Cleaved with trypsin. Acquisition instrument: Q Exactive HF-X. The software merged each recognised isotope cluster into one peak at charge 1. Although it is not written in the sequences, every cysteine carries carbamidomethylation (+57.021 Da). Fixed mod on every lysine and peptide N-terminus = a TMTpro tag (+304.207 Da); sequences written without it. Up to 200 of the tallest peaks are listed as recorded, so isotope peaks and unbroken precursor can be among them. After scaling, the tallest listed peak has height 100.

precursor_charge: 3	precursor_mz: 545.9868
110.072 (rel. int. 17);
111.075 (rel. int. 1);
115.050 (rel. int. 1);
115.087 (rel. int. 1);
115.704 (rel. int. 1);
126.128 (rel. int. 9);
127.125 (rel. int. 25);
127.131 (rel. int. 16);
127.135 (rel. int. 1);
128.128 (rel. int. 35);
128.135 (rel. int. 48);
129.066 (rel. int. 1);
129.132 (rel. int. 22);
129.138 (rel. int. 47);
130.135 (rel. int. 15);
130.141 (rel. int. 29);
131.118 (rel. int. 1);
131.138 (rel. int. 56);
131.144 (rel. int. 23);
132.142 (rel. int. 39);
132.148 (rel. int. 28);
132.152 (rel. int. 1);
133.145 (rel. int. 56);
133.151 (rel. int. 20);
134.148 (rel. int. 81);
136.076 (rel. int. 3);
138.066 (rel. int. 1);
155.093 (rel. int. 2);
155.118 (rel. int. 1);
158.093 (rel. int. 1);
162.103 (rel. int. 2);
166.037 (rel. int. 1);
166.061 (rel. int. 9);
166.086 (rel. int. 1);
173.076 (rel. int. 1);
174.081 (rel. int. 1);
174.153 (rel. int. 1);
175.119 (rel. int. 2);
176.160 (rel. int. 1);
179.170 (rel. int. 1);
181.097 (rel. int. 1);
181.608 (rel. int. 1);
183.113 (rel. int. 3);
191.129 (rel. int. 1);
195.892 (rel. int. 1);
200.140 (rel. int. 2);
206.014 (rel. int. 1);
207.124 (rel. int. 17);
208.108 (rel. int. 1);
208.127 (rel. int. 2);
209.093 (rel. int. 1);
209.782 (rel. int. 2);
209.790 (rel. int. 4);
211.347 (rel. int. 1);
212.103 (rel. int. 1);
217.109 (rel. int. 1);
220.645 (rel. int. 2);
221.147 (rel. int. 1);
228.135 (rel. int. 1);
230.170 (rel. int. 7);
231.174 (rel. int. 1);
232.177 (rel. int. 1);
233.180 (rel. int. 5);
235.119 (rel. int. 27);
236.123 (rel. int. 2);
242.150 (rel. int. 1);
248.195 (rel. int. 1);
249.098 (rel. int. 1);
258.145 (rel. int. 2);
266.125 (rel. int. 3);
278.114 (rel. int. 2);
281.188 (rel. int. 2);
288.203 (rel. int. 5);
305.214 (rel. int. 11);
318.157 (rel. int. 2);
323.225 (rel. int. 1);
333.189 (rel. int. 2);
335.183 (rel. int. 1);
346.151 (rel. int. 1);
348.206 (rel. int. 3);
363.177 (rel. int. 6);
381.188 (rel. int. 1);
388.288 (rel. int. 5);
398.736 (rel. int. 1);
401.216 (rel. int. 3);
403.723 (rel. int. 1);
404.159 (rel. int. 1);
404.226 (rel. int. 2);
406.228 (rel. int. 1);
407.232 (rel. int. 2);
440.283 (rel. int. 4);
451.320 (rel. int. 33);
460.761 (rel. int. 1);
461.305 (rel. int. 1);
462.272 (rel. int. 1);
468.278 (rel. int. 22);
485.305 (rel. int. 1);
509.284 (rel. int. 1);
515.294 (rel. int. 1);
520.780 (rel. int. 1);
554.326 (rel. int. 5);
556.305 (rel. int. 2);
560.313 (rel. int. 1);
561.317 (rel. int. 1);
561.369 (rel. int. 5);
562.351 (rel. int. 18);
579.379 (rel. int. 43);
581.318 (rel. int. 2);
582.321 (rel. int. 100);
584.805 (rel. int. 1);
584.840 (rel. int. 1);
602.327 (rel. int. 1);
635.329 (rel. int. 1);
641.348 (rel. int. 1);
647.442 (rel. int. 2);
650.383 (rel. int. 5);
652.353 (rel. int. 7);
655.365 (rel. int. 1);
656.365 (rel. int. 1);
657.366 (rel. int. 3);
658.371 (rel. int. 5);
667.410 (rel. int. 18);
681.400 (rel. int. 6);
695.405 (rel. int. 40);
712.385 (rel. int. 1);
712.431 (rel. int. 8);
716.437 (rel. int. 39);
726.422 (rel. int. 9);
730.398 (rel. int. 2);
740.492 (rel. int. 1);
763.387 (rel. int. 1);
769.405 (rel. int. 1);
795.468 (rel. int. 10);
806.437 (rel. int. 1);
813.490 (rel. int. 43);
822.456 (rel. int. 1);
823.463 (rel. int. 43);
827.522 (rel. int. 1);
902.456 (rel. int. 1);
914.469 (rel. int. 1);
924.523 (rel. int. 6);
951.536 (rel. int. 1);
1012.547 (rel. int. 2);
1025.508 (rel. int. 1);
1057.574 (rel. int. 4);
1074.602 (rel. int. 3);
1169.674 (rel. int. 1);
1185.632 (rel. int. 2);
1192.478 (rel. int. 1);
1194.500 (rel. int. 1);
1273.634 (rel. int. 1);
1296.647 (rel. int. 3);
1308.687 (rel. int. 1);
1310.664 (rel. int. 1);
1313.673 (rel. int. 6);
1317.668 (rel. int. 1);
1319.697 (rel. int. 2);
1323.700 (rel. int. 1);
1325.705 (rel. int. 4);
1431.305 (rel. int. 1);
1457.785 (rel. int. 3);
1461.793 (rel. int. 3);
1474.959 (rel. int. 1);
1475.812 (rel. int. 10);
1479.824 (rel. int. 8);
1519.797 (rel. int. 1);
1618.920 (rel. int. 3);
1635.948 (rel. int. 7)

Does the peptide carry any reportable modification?
The answer is no.

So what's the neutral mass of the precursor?
Applying (m/z − 1.00728) × 3 yields 1634.939 Da.

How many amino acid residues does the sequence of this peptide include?
8 residues.

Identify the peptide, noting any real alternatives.
YNIQPHQK
Reliability: 99%
Alternatives: none close

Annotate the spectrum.
110.072 imm(H) | 111.075 imm(H) 13C | 126.128 tag reporter | 127.125 tag reporter | 127.131 tag reporter | 127.135 tag reporter | 128.128 tag reporter | 128.135 tag reporter | 129.132 tag reporter | 129.138 tag reporter | 130.135 tag reporter | 130.141 tag reporter | 131.138 tag reporter | 131.144 tag reporter | 132.142 tag reporter | 132.148 tag reporter | 132.152 tag reporter | 133.145 tag reporter | 133.151 tag reporter | 134.148 tag reporter | 136.076 imm(Y) | 200.140 internal-NI-CO | 207.124 internal-PH-CO | 208.127 internal-PH-CO 13C | 228.135 internal-NI | 235.119 internal-PH | 236.123 internal-PH 13C | 242.150 internal-IQ | 266.125 internal-HQ | 305.214 tag ion | 363.177 internal-QPH | 398.736 y4-NH3^2 | 440.283 a1 | 451.320 y1 | 468.278 b1 | 520.780 b6-NH3^2 | 554.326 a2 | 561.369 y2-H2O | 562.351 y2-NH3 | 579.379 y2 | 582.321 b2 | 584.805 b7-NH3^2 | 584.840 y7^2 | 667.410 a3 | 695.405 b3 | 716.437 y3 | 795.468 a4 | 806.437 b4-NH3 | 813.490 y4 | 823.463 b4 | 924.523 y5-NH3 | 1057.574 b6 | 1185.632 b7 | 1635.948 precursor

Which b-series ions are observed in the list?
b1, b2, b3, b4, b6 and b7.

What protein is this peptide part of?
Alpha-2-macroglobulin-like (LOC103050261, A0A9F5JDR1), residues 1085 to 1092.